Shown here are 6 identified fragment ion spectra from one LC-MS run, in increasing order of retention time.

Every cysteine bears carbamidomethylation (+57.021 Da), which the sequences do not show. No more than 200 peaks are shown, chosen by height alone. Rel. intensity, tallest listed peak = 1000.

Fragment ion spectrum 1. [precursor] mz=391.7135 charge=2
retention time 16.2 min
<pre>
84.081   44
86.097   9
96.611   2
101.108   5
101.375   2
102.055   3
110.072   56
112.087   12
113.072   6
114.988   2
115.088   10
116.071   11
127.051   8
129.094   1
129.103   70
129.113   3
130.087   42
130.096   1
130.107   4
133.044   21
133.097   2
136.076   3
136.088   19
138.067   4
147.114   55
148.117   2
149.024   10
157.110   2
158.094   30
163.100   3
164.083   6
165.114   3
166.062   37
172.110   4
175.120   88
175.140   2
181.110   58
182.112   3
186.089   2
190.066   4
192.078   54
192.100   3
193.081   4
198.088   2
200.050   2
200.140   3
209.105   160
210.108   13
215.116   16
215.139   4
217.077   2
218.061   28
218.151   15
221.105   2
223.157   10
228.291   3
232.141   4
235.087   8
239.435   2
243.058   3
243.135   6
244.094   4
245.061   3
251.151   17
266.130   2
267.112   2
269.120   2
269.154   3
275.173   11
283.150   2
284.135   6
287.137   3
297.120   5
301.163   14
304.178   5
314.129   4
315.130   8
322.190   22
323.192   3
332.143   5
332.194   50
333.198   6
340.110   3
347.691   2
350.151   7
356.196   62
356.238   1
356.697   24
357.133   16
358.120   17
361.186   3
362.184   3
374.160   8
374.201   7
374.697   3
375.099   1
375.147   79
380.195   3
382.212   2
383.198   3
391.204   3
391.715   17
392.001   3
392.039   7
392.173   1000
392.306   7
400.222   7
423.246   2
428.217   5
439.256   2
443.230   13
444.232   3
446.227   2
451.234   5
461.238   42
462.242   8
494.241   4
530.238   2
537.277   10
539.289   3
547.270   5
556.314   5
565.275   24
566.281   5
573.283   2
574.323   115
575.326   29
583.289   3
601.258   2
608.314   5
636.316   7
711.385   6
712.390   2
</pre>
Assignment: AHLEGGAK
ID confidence: 0.99
Intensity explained: 38%
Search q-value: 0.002
Peak labels:
y1	147.114
y2	218.151
y3	275.173
y4	332.194
y5	461.238
y6	574.323
y7	711.385
y7++	356.196
b2	209.105
b3	322.190
b4	451.234
b6	565.275
b7	636.316
y1-H2O	129.103
y1-NH3	130.087
y2-H2O	200.140
y5-H2O	443.230
y6-H2O	556.314
b3-H2O	304.178
b6-H2O	547.270
a2	181.110
precursor-NH3++	383.198
precursor++	391.715
int. GGA	186.089
int. LE-CO	215.139
int. HL-CO	223.157
int. LE	243.135
int. EGG	244.094
int. HL	251.151
int. EGGA	315.130
int. HLE-H2O	362.184
int. HLE	380.195
immonium K-NH3	84.081
immonium L/I	86.097
immonium K	101.108
immonium E	102.055
immonium H	110.072
y1 iso1	148.117
a2 iso1	182.112
b2 iso1	210.108
b3 iso1	323.192
y4 iso1	333.198
y7++ iso1	356.697
y5-H2O iso1	444.232
y5 iso1	462.242
b6 iso1	566.281
y6 iso1	575.326
y7 iso1	712.390

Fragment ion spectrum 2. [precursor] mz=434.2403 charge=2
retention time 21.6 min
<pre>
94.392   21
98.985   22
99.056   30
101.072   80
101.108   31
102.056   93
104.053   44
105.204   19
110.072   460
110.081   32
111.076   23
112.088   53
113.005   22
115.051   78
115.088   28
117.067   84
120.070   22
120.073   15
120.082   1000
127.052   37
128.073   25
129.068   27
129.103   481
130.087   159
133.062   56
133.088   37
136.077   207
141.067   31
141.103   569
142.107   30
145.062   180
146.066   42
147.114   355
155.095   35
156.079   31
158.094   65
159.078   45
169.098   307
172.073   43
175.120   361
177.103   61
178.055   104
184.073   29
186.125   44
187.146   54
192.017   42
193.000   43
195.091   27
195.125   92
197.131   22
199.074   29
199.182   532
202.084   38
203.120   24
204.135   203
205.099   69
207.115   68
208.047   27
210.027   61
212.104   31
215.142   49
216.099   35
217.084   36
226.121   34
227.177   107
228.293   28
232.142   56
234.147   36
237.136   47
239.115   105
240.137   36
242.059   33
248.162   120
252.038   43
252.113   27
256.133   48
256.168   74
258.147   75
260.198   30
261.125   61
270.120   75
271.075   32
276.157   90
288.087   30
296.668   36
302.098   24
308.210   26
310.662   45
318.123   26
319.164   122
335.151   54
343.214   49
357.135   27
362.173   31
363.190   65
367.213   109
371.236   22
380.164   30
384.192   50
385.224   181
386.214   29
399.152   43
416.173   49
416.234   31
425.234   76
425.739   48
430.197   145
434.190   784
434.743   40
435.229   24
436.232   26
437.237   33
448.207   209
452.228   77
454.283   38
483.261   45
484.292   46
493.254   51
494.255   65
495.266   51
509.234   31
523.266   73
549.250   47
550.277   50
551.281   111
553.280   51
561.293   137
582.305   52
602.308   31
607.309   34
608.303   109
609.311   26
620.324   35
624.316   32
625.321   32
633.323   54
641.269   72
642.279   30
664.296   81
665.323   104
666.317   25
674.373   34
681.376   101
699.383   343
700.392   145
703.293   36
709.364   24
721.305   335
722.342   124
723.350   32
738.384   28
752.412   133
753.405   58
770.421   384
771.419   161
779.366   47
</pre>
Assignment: PASQVHTK
ID confidence: 0.99
Intensity explained: 33%
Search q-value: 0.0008
Protein's organism: Bombyx mori
Peak labels:
y1	147.114
y2	248.162
y3	385.224
y4	484.292
y6	699.383
y7	770.421
b2	169.098
b3	256.133
b4	384.192
b5	483.261
b6	620.324
b6++	310.662
y1-H2O	129.103
y1-NH3	130.087
y3-H2O	367.213
y6-H2O	681.376
y7-H2O	752.412
y7-NH3	753.405
b6-H2O	602.308
a2	141.103
precursor-H2O++	425.234
int. SQVH	452.228
immonium Q	101.072
immonium K	101.108
immonium H	110.072
immonium H iso1	111.076
a2 iso1	142.107
precursor-H2O++ iso1	425.739
y6 iso1	700.392
y7 iso1	771.419

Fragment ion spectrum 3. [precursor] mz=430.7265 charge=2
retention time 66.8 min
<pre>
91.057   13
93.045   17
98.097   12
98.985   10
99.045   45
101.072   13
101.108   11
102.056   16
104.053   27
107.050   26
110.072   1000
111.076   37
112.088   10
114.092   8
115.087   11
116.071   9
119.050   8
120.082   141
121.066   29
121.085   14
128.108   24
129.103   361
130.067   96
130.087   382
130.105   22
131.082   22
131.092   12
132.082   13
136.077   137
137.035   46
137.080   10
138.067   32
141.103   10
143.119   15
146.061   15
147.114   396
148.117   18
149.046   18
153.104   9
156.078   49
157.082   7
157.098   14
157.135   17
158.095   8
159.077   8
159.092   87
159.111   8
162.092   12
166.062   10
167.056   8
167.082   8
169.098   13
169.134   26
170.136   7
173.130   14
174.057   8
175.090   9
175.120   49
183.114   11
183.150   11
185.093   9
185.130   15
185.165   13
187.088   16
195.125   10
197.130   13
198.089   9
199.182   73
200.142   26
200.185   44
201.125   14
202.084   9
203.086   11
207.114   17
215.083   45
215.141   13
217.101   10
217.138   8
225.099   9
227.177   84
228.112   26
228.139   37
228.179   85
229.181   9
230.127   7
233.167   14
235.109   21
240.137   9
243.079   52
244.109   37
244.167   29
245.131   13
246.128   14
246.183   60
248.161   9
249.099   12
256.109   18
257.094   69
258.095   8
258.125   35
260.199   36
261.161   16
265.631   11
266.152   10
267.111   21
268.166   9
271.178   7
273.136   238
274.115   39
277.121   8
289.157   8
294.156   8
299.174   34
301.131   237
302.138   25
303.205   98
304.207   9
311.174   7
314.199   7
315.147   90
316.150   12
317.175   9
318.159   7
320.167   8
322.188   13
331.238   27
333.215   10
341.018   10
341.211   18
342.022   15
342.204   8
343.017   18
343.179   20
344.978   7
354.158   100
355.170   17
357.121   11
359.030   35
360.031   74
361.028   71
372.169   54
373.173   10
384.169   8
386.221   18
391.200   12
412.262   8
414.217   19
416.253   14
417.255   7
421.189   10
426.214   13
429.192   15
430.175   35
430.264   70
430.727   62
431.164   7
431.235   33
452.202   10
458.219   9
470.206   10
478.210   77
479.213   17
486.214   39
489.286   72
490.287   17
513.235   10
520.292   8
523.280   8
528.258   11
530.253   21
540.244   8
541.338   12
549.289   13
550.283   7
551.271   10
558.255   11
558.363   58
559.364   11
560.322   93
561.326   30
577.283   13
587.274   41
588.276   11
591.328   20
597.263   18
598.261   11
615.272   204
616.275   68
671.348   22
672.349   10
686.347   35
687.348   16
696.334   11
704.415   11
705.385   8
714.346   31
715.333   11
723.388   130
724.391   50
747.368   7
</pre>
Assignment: HYAWGVK
ID confidence: 0.99
Intensity explained: 61%
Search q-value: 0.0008
Peak labels:
y1	147.114
y2	246.183
y3	303.205
y4	489.286
y5	560.322
y6	723.388
b2	301.131
b3	372.169
b4	558.255
b5	615.272
b6	714.346
y1-H2O	129.103
y1-NH3	130.087
b3-H2O	354.158
b4-H2O	540.244
b5-H2O	597.263
b6-H2O	696.334
a2	273.136
a4	530.253
a5	587.274
a6	686.347
precursor++	430.727
int. GV	157.098
int. YA-CO	207.114
int. YA	235.109
int. WG	244.109
int. AW	258.125
int. AWG	315.147
int. WGV	343.179
int. AWGV	414.217
int. YAW	421.189
int. YAWG	478.210
immonium K	101.108
immonium H	110.072
immonium Y	136.077
immonium W	159.092
immonium H iso1	111.076
y1-H2O iso1	130.105
y1-NH3 iso1	131.092
immonium Y iso1	137.080
y1 iso1	148.117
b2 iso1	302.138
y3 iso1	304.207
int. AWG iso1	316.150
b3 iso1	373.173
int. YAWG iso1	479.213
y4 iso1	490.287
y5 iso1	561.326
a5 iso1	588.276
b5-H2O iso1	598.261
b5 iso1	616.275
a6 iso1	687.348
y6 iso1	724.391

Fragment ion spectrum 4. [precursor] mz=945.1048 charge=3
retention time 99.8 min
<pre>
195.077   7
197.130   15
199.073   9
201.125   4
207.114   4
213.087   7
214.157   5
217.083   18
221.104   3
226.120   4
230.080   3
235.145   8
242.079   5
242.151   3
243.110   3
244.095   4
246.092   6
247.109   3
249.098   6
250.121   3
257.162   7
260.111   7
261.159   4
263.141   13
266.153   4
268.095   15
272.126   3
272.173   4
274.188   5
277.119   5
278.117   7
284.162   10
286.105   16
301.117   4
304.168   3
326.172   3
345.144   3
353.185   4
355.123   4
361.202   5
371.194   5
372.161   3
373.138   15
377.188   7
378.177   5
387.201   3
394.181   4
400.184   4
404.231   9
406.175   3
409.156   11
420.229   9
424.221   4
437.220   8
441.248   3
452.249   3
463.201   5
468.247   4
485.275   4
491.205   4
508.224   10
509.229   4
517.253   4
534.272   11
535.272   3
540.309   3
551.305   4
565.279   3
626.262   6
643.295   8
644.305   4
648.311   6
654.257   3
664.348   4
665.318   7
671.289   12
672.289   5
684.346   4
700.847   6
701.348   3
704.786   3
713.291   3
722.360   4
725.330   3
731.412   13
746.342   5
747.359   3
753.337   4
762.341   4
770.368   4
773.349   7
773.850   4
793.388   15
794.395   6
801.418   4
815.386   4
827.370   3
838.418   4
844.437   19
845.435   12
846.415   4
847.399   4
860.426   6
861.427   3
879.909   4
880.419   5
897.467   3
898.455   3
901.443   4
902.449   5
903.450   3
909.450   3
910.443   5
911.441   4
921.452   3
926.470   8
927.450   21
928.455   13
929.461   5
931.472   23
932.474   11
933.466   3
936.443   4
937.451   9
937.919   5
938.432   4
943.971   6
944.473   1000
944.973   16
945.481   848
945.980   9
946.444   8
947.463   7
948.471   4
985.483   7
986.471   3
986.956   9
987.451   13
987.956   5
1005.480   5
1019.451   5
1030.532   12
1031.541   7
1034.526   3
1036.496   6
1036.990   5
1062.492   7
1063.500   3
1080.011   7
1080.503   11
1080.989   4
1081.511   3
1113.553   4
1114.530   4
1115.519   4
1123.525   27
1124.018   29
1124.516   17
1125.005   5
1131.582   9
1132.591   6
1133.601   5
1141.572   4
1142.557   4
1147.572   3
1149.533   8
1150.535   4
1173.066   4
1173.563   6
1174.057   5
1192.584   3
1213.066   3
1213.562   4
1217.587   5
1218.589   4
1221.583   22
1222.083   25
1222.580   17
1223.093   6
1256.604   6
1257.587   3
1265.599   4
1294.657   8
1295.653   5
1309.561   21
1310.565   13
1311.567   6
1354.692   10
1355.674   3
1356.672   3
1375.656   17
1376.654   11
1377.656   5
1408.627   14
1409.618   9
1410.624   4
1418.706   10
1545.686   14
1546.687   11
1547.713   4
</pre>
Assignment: DTSSPVSSVVDNVHVCSGPDAGLDFDR via the M+1 peak
ID confidence: 0.99
Intensity explained: 16%
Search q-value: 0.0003
Protein's organism: Bombyx mori
Peak labels:
y3	437.220
y5	665.318
y6	722.360
y7	793.388
y9	1005.480
y10	1062.492
y11	1149.533
y12	1309.561
y13	1408.627
y14	1545.686
y14++	773.349
y16++	879.909
y18++	986.956
y19++	1036.496
y20++	1080.011
y21++	1123.525
y22++	1173.066
y23++	1221.583
b2	217.083
b9	860.426
y5-NH3	648.311
y9-H2O	987.451
y21-H2O++	1114.530
y23-NH3++	1213.066
y24-NH3++	1256.604
b2-H2O	199.073
b3-H2O	286.105
b4-H2O	373.138
int. AGL	242.151
int. DAG	244.095
int. SPV-H2O	266.153
int. SSP	272.126
int. SPV	284.162
int. SSPV	371.194
y14++ iso1	773.850
y7 iso1	794.395
b9 iso1	861.427
y19++ iso1	1036.990
y10 iso1	1063.500
y20++ iso1	1080.503
y21++ iso1	1124.018
y21++ iso2	1124.516
y11 iso1	1150.535
y22++ iso1	1173.563
y22++ iso2	1174.057
y23-NH3++ iso1	1213.562
y23++ iso1	1222.083
y23++ iso2	1222.580
y12 iso1	1310.565
y12 iso2	1311.567
y13 iso1	1409.618
y13 iso2	1410.624
y14 iso1	1546.687

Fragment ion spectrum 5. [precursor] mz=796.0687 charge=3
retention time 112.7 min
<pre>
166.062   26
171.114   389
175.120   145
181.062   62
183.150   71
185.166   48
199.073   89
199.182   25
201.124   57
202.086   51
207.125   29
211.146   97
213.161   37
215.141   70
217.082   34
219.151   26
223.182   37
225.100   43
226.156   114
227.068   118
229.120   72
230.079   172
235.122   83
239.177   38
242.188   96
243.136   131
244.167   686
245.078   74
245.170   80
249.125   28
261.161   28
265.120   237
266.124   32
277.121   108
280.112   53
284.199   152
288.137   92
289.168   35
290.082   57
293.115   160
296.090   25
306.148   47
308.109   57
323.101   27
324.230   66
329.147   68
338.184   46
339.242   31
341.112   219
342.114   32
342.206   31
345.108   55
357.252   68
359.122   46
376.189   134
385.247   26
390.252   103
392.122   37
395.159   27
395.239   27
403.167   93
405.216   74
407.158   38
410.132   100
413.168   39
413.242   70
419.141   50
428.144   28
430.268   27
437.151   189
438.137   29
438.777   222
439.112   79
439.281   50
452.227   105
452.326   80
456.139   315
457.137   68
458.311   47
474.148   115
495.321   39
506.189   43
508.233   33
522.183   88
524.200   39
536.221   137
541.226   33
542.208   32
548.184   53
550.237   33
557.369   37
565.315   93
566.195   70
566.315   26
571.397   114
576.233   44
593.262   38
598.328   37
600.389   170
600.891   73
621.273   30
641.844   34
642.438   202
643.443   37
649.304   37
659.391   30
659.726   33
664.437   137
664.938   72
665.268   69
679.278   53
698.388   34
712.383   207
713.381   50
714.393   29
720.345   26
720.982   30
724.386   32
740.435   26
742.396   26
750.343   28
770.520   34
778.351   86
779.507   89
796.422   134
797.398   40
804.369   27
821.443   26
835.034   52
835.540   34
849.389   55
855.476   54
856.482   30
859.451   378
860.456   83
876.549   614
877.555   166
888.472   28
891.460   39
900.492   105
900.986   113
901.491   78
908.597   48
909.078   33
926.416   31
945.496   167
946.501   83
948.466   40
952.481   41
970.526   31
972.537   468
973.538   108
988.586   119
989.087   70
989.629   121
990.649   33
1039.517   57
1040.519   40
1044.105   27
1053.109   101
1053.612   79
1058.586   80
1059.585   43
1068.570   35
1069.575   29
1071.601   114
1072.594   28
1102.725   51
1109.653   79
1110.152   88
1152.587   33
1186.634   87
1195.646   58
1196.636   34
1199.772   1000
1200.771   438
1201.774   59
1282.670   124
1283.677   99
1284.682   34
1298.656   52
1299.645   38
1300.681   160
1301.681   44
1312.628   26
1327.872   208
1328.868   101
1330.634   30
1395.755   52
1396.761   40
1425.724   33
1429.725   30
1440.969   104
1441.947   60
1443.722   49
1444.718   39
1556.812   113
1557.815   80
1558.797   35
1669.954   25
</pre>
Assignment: EDNDIGTFVISHIGSEDSLLPK
ID confidence: 0.99
Intensity explained: 19%
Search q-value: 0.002
Peak labels:
y2	244.167
y3	357.252
y5	557.369
y8	888.472
y9	945.496
y10	1058.586
y11	1195.646
y11++	598.328
y12	1282.670
y12++	641.844
y13	1395.755
y13++	698.388
y15++	821.443
y17++	900.492
b2	245.078
b3	359.122
b4	474.148
y2-H2O	226.156
y3-H2O	339.242
y4-H2O	452.326
b2-H2O	227.068
b3-H2O	341.112
b4-H2O	456.139
b16-NH3++	849.389
a2	217.082
y2 iso1	245.170
b3-H2O iso1	342.114
y17++ iso1	900.986
y17++ iso2	901.491
y9 iso1	946.501
y10 iso1	1059.585
y12 iso1	1283.677
y12 iso2	1284.682
y13 iso1	1396.761

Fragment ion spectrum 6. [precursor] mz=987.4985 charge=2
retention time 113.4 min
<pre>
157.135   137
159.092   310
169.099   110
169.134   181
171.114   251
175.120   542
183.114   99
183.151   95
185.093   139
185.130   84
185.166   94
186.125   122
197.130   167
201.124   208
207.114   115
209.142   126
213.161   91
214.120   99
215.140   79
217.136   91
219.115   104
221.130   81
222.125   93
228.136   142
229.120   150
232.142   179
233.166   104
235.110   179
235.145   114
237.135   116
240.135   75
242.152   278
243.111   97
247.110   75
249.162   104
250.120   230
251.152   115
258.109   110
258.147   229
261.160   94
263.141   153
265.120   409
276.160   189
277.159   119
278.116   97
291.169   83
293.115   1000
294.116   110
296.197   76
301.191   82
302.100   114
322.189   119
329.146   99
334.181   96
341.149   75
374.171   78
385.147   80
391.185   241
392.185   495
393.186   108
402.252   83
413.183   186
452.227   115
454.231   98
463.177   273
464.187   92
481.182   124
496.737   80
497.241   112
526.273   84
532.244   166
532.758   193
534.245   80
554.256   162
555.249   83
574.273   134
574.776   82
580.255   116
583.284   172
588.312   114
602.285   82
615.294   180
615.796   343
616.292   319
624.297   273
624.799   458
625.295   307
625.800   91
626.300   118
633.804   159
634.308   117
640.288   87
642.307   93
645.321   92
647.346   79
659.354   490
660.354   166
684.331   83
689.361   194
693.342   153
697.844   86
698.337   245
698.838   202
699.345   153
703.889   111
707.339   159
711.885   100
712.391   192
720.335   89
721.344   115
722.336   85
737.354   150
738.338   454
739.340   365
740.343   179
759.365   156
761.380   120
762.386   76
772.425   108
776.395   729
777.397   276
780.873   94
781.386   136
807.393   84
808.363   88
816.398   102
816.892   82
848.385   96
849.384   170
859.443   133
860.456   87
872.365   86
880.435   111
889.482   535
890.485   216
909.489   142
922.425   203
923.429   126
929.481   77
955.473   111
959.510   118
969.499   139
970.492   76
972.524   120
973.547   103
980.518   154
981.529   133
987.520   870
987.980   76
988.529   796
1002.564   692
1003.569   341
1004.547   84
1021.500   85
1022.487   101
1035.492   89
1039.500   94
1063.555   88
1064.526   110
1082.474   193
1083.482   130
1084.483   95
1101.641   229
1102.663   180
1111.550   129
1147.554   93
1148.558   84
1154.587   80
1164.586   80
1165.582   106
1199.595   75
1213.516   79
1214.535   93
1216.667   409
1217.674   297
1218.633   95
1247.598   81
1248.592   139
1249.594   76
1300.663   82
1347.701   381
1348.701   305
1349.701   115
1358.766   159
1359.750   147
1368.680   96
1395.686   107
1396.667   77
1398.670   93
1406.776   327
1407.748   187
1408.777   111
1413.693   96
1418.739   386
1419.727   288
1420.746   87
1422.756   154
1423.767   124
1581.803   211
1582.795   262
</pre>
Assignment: YEVYAMDVLISTGEAVGR via the M+1 peak
ID confidence: 0.99
Intensity explained: 28%
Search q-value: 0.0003
Protein's organism: Bombyx mori
Peak labels:
y1	175.120
y2	232.142
y4	402.252
y6	588.312
y7	689.361
y8	776.395
y9	889.482
y10	1002.564
y11	1101.641
y12	1216.667
y13	1347.701
y14	1418.739
y15	1581.803
b2	293.115
b3	392.185
b4	555.249
y8-NH3	759.365
b3-H2O	374.171
a2	265.120
int. AVG	228.136
int. GEA	258.109
int. VYA	334.181
b2 iso1	294.116
b3 iso1	393.186
y8 iso1	777.397
y9 iso1	890.485
y10 iso1	1003.569
y12 iso1	1217.674
y13 iso1	1348.701
y13 iso2	1349.701
y15 iso1	1582.795

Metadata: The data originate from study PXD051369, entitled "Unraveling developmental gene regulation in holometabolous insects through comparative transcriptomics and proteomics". The sample was prepared from Bombyx mori. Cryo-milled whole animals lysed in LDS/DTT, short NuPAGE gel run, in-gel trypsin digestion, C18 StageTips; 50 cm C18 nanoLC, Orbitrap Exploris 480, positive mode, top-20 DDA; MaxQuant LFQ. Cleaved with trypsin. The spectra come from Orbitrap Exploris 480, and fragmentation was by HCD.